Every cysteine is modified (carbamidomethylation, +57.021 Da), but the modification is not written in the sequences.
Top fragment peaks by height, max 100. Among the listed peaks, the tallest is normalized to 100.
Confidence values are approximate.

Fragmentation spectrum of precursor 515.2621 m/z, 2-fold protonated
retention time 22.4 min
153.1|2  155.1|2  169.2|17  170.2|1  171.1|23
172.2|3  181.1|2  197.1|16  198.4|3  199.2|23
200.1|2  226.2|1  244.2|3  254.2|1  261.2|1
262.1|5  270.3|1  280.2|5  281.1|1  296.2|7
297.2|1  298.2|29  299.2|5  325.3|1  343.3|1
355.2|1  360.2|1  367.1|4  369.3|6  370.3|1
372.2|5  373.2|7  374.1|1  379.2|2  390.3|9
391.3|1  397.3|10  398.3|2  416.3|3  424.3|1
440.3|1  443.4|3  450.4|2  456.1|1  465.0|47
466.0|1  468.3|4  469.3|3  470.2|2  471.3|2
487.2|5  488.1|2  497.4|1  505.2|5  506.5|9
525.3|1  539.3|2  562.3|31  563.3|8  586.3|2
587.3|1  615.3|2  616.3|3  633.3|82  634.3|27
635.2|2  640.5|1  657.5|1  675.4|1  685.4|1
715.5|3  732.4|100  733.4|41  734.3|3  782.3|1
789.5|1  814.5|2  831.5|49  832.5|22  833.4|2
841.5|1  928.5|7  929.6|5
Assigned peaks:
- 262.1: y2 +DK
- 390.3: y3 +Q
- 505.2: y4 +D
- 562.3: y5 +G
- 633.3: y6 +A
- 732.4: y7 +V
- 831.5: y8 +V
- 416.3: y8(2+)
- 928.5: y9 +P
- 465.0: y9(2+)
- 199.2: b2 +TP
- 298.2: b3 +V
- 397.3: b4 +V
- 468.3: b5 +A
- 244.2: y2-H2O
- 372.2: y3-H2O
- 373.2: y3-NH3
- 487.2: y4-H2O
- 616.3: y6-NH3
- 715.5: y7-NH3
- 280.2: b3-H2O
- 450.4: b5-H2O
- 171.1: a2
- 369.3: a4
- 506.5: p-H2O(2+)
- 374.1: y3-NH3 iso1
- 391.3: y3 iso1
- 398.3: b4 iso1
- 488.1: y4-H2O iso1
- 563.3: y5 iso1
- 634.3: y6 iso1
- 733.4: y7 iso1
- 832.5: y8 iso1
- 929.6: y9 iso1
First choice: TPVVAGDQDK - very strong
Precursor mass error: -4.1 ppm
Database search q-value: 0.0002
Precursor neutral mass: 1028.510 Da
Order not fixed by the main ion series: D9-K10

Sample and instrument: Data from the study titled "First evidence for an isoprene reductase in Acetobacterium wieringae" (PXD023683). Digested with trypsin. Acquisition: HCD on Orbitrap Fusion Lumos. Fragment m/z values are accurate only to about 0.5.